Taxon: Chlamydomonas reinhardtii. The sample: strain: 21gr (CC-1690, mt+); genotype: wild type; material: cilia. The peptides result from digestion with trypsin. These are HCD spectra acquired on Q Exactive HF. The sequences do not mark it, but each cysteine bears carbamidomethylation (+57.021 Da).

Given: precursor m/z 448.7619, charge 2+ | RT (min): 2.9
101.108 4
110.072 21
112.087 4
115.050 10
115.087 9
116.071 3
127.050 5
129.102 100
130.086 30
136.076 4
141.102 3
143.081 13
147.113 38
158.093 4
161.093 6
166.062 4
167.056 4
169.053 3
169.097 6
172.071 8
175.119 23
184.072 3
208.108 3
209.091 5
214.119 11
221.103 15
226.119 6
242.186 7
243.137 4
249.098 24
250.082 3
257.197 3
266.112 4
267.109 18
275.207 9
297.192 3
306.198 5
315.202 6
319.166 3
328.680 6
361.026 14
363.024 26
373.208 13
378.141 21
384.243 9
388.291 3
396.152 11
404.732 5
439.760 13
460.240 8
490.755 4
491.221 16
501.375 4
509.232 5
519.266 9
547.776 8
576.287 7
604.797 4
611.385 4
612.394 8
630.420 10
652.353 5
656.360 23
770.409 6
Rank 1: EHELLKK, probability 0.90
Intensity explained: 50%; Observed mass: 895.509 Da; Residues whose order the peaks leave open: none
Annotation: imm. K 101.108; imm. H 110.072; y1-18 129.102; y1-17 130.086; y1 147.113; b2-18 249.098; y2-18 257.197; b2 267.109; y2 275.207; b3-18 378.141; y6^2+ 384.243; y3 388.291; b3 396.152; precursor-18^2+ 439.760; b4-18 491.221; y4 501.375; b4 509.232; y5 630.420